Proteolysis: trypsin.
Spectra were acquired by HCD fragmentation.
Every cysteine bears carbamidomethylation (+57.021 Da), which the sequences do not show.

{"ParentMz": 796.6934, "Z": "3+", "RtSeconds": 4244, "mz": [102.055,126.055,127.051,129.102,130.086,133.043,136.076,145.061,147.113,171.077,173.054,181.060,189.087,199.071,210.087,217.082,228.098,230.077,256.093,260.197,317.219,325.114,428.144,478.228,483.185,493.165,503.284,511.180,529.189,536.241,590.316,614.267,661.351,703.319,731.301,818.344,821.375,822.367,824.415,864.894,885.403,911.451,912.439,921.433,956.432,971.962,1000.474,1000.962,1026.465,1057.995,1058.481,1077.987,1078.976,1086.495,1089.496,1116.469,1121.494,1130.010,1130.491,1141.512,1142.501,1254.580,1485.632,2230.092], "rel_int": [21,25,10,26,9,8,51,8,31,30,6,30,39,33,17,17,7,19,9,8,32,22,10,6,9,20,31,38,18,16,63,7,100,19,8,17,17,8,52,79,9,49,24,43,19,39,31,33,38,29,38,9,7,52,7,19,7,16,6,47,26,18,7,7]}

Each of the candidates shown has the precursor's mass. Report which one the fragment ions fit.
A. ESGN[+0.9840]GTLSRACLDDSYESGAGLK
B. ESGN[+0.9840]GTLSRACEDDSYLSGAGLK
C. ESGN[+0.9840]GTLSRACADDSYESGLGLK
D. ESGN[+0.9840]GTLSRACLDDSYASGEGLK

D fits best. b and y ions matched to peaks: 20 for A, 15 for B, 15 for C and 22 for D.

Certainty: very strong
Matched peaks: y7 = 661.351 | y16(2+) = 864.894 | y6 = 590.316 | y21(2+) = 1086.495 | y8 = 824.415 | Y immonium = 136.076 | y9 = 911.451 | y11 = 1141.512 | y17(2+) = 921.433 | a2 = 189.087 | y18(2+) = 971.962 | y10 = 1026.465 | b2-H2O = 199.071 | y3 = 317.219 | y1 = 147.113 | y19(2+) = 1000.474 | y5 = 503.284 | y20(2+) = 1057.995 | y1-H2O = 129.102 | y17-H2O(2+) = 912.439 | a1 = 102.055 | int. GN[+0.9840]G = 230.077 | b11-H2O = 1116.469 | b10-H2O = 956.432 | b6-H2O = 529.189 | y12 = 1254.580 | y15(2+) = 821.375 | b2 = 217.082 | y22(2+) = 1130.010 | int. SG-H2O = 127.051 | b5-H2O = 428.144 | b3-H2O = 256.093 | b9-H2O = 885.403 | y1-NH3 = 130.086 | y21-NH3(2+) = 1077.987 | C(cam) immonium = 133.043 | y2 = 260.197 | int. SG = 145.061 | b22(2+) = 1121.494 | y14 = 1485.632 | int. GN[+0.9840] = 173.054